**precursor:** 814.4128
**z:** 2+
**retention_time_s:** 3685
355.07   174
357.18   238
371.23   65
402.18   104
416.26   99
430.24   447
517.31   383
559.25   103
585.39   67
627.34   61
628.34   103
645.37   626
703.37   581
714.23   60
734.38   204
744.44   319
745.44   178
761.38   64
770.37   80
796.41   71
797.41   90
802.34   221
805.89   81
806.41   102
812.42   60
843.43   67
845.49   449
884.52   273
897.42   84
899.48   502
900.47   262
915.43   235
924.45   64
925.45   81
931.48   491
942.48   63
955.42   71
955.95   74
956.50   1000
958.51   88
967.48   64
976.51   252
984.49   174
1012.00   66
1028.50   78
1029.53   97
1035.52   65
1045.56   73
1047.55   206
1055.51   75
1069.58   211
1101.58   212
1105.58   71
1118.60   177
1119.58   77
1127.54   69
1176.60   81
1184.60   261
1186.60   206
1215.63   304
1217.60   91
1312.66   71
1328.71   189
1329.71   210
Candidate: MALQDLGPVC[Carbamidomethyl]IPGTR
Conf.: 90%
Mods: carbamidomethylation on C10
Chemical formula: C69H118N20O21S2
Calculated monoisotopic mass: 1626.8222 Da
Error: -6.8 ppm
Explained intensity: 25%
Backbone bonds with an ion: 6 of 14
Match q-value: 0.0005
Organism: Phaeodactylum tricornutum
Observed mass: 1626.811 Da
Fragment assignments:
* 430.24 = y4
* 899.48 = y8
* 956.50 = y9
* 1069.58 = y10
* 1184.60 = y11
* 1312.66 = y12
* 559.25 = b5
* 805.89 = parent-NH3++
* 357.18 = int(LQD)

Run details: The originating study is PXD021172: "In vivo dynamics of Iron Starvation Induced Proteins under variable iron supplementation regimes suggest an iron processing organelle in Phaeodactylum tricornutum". The sample analysed here came from Phaeodactylum tricornutum. The sample: material: cells. Proteolysis was carried out with trypsin. Tandem mass spectra were obtained on Q Exactive Plus.